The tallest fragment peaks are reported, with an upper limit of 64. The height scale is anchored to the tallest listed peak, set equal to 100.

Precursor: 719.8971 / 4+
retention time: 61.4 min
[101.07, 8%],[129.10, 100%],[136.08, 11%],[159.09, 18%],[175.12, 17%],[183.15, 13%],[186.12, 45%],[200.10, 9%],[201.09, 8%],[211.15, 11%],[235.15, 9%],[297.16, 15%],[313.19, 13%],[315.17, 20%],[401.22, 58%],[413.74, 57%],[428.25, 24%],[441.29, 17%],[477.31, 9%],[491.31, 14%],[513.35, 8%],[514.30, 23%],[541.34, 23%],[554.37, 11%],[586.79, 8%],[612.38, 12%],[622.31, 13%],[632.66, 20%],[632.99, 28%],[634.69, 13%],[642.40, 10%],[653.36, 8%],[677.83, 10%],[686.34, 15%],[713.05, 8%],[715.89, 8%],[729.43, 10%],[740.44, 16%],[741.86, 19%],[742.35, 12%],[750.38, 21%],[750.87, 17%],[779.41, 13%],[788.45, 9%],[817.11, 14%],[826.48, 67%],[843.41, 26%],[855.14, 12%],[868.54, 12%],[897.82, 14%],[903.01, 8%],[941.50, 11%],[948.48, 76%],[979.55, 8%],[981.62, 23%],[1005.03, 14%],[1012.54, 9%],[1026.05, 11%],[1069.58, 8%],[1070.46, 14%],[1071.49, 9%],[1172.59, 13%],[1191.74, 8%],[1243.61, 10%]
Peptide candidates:
1. GKELLAQKLPLWQQAC(cam)ADPSKIPER	very strong, 99%
Error: +7.5 ppm; Backbone bonds with an ion: 21 of 24; Species: Homo sapiens; Order not shown by the fragments: G1-K2, P10-L11, P23-E24
Labelled peaks:
[101.07, 8%] [Imm-Q],[129.10, 100%] [?],[136.08, 11%] [?],[159.09, 18%] [Imm-W],[175.12, 17%] [y1],[183.15, 13%] [internal LP-CO],[186.12, 45%] [b2],[200.10, 9%] [internal AQ],[201.09, 8%] [?],[211.15, 11%] [internal LP],[235.15, 9%] [?],[297.16, 15%] [b3-H2O],[313.19, 13%] [y5-NH3 2+],[315.17, 20%] [b3],[401.22, 58%] [y3],[413.74, 57%] [y7 2+],[428.25, 24%] [b4],[441.29, 17%] [internal LAQK],[477.31, 9%] [?],[491.31, 14%] [b9 2+],[513.35, 8%] [a5],[514.30, 23%] [y4],[541.34, 23%] [b5],[554.37, 11%] [?],[586.79, 8%] [y10 2+],[612.38, 12%] [b6],[622.31, 13%] [y11 2+],[632.66, 20%] [y16 3+],[632.99, 28%] [y16 3+ isotope],[634.69, 13%] [?],[642.40, 10%] [y5],[653.36, 8%] [?],[677.83, 10%] [y12-NH3 2+],[686.34, 15%] [y12 2+],[713.05, 8%] [y18 3+],[715.89, 8%] [?],[729.43, 10%] [y6],[740.44, 16%] [b7],[741.86, 19%] [y13-NH3 2+],[742.35, 12%] [?],[750.38, 21%] [y13 2+],[750.87, 17%] [?],[779.41, 13%] [y20 3+],[788.45, 9%] [?],[817.11, 14%] [y21 3+],[826.48, 67%] [y7],[843.41, 26%] [y14 2+],[855.14, 12%] [?],[868.54, 12%] [b8],[897.82, 14%] [y23 3+],[903.01, 8%] [?],[941.50, 11%] [y8],[948.48, 76%] [y16 2+],[979.55, 8%] [?],[981.62, 23%] [b9],[1005.03, 14%] [y17 2+],[1012.54, 9%] [y9],[1026.05, 11%] [b18 2+],[1069.58, 8%] [?],[1070.46, 14%] [?],[1071.49, 9%] [?],[1172.59, 13%] [y10],[1191.74, 8%] [b11],[1243.61, 10%] [y11]

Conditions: Sample organism: Homo sapiens. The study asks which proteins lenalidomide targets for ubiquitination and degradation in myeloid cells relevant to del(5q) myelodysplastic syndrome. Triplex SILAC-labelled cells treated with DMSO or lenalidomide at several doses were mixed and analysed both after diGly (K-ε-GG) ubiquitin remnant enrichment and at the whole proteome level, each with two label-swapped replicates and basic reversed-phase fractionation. Sample details: extract: whole proteome; method: triplex SILAC (light/medium/heavy), basic reversed-phase fractionation, Q Exactive; silac mix: light DMSO, medium lenalidomide 1 uM, heavy lenalidomide 10 uM; fraction: 21. Digestion: trypsin. The peptide ions were fragmented by HCD.